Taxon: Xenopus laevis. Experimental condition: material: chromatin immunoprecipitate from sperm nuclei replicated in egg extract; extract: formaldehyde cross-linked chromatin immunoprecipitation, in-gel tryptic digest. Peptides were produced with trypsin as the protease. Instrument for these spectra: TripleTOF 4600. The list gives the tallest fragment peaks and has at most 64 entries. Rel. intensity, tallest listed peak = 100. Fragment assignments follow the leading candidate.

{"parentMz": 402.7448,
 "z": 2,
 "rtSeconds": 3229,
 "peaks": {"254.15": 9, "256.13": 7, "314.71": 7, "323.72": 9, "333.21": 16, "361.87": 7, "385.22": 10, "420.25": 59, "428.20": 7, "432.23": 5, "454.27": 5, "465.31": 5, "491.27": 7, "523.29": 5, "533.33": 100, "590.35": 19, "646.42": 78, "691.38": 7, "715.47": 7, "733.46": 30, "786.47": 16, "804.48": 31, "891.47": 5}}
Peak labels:
333.21 → y3
420.25 → y4
533.33 → y5
646.42 → y6
323.72 → y6^2+
733.46 → y7
314.71 → y6-18^2+
254.15 → b3-18
454.27 → b5-18
Best hit: ASLLSSVK, probability 99%
Monoisotopic mass: 803.4753 Da; Intensity explained: 70%; Order not fixed by the main ion series: S6-K8